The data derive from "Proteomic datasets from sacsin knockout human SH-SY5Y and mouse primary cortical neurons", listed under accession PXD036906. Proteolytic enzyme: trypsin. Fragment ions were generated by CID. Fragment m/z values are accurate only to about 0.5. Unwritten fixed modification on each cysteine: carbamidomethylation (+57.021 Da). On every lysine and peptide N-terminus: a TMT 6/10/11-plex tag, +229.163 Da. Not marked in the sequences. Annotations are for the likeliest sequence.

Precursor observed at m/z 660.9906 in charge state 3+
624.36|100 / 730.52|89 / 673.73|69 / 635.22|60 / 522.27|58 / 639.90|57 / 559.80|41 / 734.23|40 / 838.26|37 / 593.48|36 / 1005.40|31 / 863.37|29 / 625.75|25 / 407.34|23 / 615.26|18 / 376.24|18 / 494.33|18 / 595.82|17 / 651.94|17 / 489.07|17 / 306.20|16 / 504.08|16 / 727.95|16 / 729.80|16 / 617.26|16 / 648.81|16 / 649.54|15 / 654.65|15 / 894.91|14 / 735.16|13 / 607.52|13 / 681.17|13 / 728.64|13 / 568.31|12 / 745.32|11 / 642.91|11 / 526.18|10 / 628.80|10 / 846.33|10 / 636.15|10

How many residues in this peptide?
Peptide length = 15 residues.

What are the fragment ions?
y2 +MR = 306.20; y3 +T = 407.34; y4 +D = 522.27; y5 +I = 635.22; y6 +V = 734.23; y7 +E = 863.37; y8^2 +L = 489.07; y11^2 +GSE = 625.75; b7 = 1005.40; b8^2 +L = 559.80; b9^2 +E = 624.36; b10^2 +V = 673.73; b11^2 +I = 730.52; b13^2 +DT = 838.26; b7-18^2 = 494.33; b9-18^2 = 615.26; b14-18^2 = 894.91; b2 or y4-18 = 504.08; b3 or y5-18 = 617.26; y5 iso1 = 636.15; y6 iso1 = 735.16

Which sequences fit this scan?
CNLDGSELEVIDTMR
Assignment confidence: high, 99%

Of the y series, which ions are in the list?
y2, y3, y4, y5, y6, y7, y8 and y11.

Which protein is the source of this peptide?
Prolow-density lipoprotein receptor-related protein 1 (Lrp1, Q91ZX7), residues 1770 to 1784.